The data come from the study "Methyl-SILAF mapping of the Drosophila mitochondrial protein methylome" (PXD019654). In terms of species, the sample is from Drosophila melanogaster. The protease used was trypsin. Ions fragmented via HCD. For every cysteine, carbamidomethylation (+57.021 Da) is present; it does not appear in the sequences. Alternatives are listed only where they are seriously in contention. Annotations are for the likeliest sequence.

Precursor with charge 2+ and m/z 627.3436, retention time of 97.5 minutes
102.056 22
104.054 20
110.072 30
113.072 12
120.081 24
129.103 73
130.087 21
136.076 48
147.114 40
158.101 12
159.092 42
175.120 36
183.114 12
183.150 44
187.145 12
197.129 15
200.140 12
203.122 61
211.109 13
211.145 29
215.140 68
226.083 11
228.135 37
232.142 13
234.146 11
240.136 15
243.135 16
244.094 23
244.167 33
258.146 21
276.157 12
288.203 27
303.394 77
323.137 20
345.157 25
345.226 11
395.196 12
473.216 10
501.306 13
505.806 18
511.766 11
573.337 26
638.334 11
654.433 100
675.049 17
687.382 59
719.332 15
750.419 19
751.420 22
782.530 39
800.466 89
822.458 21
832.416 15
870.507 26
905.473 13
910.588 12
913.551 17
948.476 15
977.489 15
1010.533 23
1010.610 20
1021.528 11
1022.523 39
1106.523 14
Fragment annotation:
175.120,y1
288.203,y2
573.337,y5
687.382,y6
800.466,y7
913.551,y8
1010.610,y9
505.806,y9++
244.094,b2
226.083,b2-H2O
323.137,b3-H2O
948.476,b9-H2O
102.056,a1
Peptide call: ENPLLNGEVIR
Est. probability: 90%
Next best: n/a
Error: -3.9 ppm; Explained intensity: 23%; Bonds covered: 7 of 10; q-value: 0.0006; Species: Drosophila melanogaster; Order not fixed by the main ion series: E1-N2, G7-V9